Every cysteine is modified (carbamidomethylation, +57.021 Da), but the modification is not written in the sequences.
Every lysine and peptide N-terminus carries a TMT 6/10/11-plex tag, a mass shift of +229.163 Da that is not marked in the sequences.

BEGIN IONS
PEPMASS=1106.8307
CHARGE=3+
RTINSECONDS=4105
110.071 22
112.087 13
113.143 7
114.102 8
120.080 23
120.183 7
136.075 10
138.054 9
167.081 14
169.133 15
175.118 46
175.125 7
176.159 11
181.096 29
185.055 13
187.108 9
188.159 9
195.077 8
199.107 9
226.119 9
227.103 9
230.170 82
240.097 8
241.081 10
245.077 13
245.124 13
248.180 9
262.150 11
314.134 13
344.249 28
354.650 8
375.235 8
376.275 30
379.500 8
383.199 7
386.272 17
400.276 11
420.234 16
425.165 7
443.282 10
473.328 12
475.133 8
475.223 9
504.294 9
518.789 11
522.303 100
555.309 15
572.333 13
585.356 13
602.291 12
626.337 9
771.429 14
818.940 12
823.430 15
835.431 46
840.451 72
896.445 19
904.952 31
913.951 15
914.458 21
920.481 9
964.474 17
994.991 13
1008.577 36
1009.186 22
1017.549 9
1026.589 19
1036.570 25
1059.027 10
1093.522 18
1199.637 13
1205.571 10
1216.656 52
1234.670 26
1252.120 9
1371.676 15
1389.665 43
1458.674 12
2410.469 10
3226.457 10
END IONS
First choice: RGEAAGS[+79.9663]PVPT[+79.9663]PPRS[+79.9663]PAQEEPTDFLSR (0.95)
Modifications: phosphorylation on S7, phosphorylation on T11 and phosphorylation on S15
Elemental formula: C130[13C]4H216N38[15N]O53P3
Calculated mass: 3317.4723 Da
Error: -0.6 ppm
Backbone bonds with an ion: 11 of 26
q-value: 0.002
Protein match: Bcl-2-like protein 12 (BCL2L12, Q9HB09)
Species: Homo sapiens
Observed mass: 3317.470 Da
Fragment matches: 112.087: imm. R-NH3, 120.080: imm. F, 175.118: y1, 181.096: int. PT-H2O, 199.107: int. PT, 227.103: int. EP, 230.170: intact tag, 245.124: y2-NH3, 262.150: y2, 314.134: int. PTD, 375.235: y3, 386.272: b1, 504.294: y4-H2O, 518.789: b9-H3PO4^2, 522.303: y4, 555.309: b3-NH3, 572.333: b3, 602.291: y10-H2O^2, 771.429: b6, 835.431: y7, 840.451: b7-H3PO4, 904.952: y16-H3PO4^2, 964.474: y8, 1036.570: b9-H3PO4, 1093.522: y9, 1389.665: y12, 1458.674: y13-H3PO4

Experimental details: The sample is from Homo sapiens. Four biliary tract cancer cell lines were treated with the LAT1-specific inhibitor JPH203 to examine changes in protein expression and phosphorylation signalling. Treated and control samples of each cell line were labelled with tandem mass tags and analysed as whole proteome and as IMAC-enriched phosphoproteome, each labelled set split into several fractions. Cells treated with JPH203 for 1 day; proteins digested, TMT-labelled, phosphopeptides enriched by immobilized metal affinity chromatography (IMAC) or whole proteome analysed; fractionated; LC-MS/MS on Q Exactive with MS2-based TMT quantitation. Conditions of this sample: strain: KKU-100; material: biliary tract cancer cells; extract: IMAC phosphopeptide enrichment. Peptides were generated by digestion with trypsin. The instrument in this experiment was Q Exactive.